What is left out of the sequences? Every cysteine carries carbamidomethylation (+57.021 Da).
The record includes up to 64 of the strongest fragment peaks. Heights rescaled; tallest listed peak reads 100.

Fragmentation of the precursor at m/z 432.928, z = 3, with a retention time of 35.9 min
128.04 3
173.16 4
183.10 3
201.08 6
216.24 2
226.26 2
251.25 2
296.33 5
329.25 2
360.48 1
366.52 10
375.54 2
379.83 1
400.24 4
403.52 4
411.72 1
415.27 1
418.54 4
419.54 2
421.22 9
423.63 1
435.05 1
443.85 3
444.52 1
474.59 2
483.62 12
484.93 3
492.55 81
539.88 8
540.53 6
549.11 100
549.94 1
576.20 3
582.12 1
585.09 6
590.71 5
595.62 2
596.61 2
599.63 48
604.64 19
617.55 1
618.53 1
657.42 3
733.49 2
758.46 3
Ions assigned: {"y5": 657.42, "y6 +T": 758.46, "y7²⁺ +K": 443.85, "y8²⁺ +P": 492.55, "y9²⁺ +L": 549.11, "y9³⁺": 366.52, "y10²⁺ +T": 599.63, "b2 +VT": 201.08, "b10²⁺": 576.20, "y9-H2O²⁺": 539.88, "b2-H2O": 183.10, "a2": 173.16, "y8-H2O²⁺ or y8-NH3²⁺": 483.62}
Ranked matches: {"VTLPKTPERQK": "confident"}
Modified residues: none | Monoisotopic mass: 1295.7561 Da | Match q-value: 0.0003 | Observed mass: 1295.762 Da

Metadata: Conditions of this sample: material: root nodule bacteroids. Digest: trypsin. Which instrument and fragmentation? LTQ Orbitrap and CID. MS2 resolution: low (0.5 m/z tolerance).